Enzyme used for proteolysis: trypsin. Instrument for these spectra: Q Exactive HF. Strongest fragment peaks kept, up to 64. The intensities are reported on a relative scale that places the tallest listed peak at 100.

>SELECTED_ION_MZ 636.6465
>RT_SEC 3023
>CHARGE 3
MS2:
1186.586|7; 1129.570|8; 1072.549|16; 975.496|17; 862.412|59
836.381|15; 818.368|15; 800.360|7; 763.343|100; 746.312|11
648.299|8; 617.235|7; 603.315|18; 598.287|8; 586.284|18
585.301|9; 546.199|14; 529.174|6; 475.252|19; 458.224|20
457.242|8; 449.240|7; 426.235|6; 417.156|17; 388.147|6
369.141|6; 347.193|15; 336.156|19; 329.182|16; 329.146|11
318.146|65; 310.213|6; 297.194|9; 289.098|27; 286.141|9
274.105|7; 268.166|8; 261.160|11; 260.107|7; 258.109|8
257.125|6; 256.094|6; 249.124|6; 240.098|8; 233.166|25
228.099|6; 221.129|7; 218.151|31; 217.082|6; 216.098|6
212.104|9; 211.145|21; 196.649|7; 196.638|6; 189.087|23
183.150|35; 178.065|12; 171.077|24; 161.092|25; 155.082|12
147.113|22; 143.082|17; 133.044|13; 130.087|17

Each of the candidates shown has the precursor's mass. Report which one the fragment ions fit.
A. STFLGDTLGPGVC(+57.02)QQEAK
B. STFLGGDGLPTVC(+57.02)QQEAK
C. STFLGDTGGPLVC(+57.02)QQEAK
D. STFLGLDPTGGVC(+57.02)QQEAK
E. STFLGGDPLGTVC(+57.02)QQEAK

C, sequence STFLGDTGGPLVC(+57.02)QQEAK.

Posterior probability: 0.99
Fragment annotation: 130.087: y1-NH3 | 133.044: imm(C(cam)) | 147.113: y1 | 155.082: int. GP | 161.092: a2 | 171.077: b2-H2O | 183.150: int. PL-CO | 189.087: b2 | 211.145: int. PL | 212.104: int. GGP | 216.098: int. TGG | 217.082: int. DT | 218.151: y2 | 221.129: int. TF-CO | 233.166: int. FL-CO | 240.098: int. QE-H2O | 249.124: int. TF | 256.094: int. GDT-H2O | 257.125: int. QQ | 258.109: int. QE | 260.107: int. VC(+57.02) | 261.160: int. FL | 268.166: int. GPL | 274.105: int. GDT | 286.141: int. LGD | 289.098: int. C(+57.02)Q | 310.213: int. PLV | 318.146: b3-H2O | 329.146: int. QEA | 329.182: y3-H2O | 336.156: b3 | 347.193: y3 | 417.156: int. C(+57.02)QQ | 449.240: b4 | 457.242: y4-H2O | 458.224: y4-NH3 | 475.252: y4 | 546.199: int. C(+57.02)QQE | 585.301: y5-H2O | 586.284: y5-NH3 | 603.315: y5 | 746.312: y6-NH3 | 763.343: y6 | 818.368: b9-H2O | 836.381: b9 | 862.412: y7 | 975.496: y8 | 1072.549: y9 | 1129.570: y10 | 1186.586: y11